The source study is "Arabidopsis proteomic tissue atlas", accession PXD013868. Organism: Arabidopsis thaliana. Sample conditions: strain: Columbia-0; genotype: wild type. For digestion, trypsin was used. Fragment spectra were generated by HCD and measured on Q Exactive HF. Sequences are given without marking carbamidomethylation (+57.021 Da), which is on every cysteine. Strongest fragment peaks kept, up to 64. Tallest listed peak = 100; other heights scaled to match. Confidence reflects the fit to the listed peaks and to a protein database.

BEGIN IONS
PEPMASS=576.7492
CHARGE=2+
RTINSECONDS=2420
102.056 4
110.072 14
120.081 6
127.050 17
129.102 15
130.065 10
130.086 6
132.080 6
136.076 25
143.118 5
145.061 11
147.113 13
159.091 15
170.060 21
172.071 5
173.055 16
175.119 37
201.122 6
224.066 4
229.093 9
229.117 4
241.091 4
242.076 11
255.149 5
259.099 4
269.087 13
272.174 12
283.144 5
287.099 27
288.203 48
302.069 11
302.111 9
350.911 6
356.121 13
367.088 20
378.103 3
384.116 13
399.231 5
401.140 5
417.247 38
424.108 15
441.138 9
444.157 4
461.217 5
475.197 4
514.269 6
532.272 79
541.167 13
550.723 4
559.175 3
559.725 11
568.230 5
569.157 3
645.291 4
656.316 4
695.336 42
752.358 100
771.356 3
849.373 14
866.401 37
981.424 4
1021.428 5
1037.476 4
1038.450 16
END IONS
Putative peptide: NGN[Deamidated]NGYDEIR, leaning, 80%; alternatively N[Deamidated]GNNGYDEIR, doubtful, 20%
Observed mass: 1151.484 Da
Matched peaks for the leading candidate: y1 (175.119); y2 (288.203); y3 (417.247); y4 (532.272); y5 (695.336); y6 (752.358); y7 (866.401); y8 (981.424); y9 (1038.450); b2 (172.071); b3 (287.099); b4 (401.140); y3-H2O (399.231); y7-NH3 (849.373); y9-NH3 (1021.428); b3-H2O (269.087); b4-NH3 (384.116); b5-NH3 (441.138); internal GN[Deamidated]-CO (145.061); internal GN[Deamidated] (173.055); Imm-E (102.056); Imm-Y (136.076)